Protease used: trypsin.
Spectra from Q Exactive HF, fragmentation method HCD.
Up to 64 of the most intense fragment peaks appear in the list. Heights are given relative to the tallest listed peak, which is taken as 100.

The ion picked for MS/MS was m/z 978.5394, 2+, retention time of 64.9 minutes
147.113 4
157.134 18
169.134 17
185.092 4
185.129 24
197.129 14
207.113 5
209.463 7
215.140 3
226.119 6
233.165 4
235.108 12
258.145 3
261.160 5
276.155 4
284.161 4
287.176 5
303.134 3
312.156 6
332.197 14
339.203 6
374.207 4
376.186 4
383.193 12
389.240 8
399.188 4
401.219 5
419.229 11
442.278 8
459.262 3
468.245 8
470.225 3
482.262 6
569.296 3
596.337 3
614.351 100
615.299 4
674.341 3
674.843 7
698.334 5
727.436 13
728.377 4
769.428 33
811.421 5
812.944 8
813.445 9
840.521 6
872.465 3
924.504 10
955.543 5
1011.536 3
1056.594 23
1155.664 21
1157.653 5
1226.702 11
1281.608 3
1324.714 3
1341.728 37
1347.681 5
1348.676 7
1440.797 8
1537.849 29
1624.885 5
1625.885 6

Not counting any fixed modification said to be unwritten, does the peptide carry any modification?
Yes - deamidation on N7.

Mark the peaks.
* 147.113 = y1 +K
* 276.155 = y2 +E
* 389.240 = y3 +L
* 614.351 = y5 +PQ
* 727.436 = y6 +I
* 840.521 = y7 +I
* 955.543 = y8 +D
* 1056.594 = y9 +T
* 1155.664 = y10 +V
* 1226.702 = y11 +A
* 1341.728 = y12 +N[+0.9840]
* 1440.797 = y13 +V
* 1537.849 = y14 +P
* 769.428 = y14²⁺
* 1624.885 = y15 +S
* 812.944 = y15²⁺
* 185.129 = b2 +AI
* 332.197 = b3 +F
* 419.229 = b4 +S
* 258.145 = y2-H2O
* 596.337 = y5-H2O
* 401.219 = b4-H2O
* 1324.714 = b13-H2O
* 157.134 = a2
* 169.134 = int PV-CO
* 185.092 = int SP
* 197.129 = int PV
* 207.113 = int FS-CO
* 226.119 = int PQ
* 233.165 = int IF-CO
* 235.108 = int FS
* 261.160 = int IF
* 284.161 = int SPV
* 312.156 = int PVN[+0.9840]
* 339.203 = int IPQ
* 383.193 = int PVN[+0.9840]A
* 399.188 = int SPVN[+0.9840]
* 468.245 = int PQLE
* 482.262 = int PVN[+0.9840]AV
* 813.445 = y15²⁺ iso1
* 1625.885 = y15 iso1

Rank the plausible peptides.
1. AIFSPVN[+0.9840]AVTDIIPQLEK | confident, 99%